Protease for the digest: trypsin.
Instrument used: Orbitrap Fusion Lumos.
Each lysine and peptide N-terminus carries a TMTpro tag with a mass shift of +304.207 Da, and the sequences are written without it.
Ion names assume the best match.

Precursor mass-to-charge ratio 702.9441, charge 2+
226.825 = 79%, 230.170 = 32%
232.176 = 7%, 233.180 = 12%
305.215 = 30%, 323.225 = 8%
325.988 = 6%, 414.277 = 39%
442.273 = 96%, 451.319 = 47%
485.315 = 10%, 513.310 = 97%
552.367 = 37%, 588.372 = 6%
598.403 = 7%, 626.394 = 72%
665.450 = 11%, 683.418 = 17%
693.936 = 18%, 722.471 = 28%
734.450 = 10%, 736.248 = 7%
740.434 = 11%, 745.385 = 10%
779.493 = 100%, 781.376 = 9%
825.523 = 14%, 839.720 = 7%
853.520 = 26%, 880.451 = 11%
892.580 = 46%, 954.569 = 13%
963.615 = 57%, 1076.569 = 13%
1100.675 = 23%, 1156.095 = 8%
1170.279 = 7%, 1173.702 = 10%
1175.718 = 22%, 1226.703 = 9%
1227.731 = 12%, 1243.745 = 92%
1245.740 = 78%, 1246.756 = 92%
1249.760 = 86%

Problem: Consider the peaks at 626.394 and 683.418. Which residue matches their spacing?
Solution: Here the gap is 57.024, a match for glycine (G) with its residue mass of 57.021.

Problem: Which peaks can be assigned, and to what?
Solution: 451.319 = y1; 552.367 = y2; 665.450 = y3; 722.471 = y4; 779.493 = y5; 892.580 = y6; 963.615 = y7; 442.273 = b1; 513.310 = b2; 626.394 = b3; 683.418 = b4; 740.434 = b5; 853.520 = b6; 954.569 = b7; 414.277 = a1; 485.315 = a2; 598.403 = a3; 825.523 = a6; 693.936 = prec-H2O++; 305.215 = cleaved tag

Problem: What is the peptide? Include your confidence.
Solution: HALGGLTK
Reliability: 0.99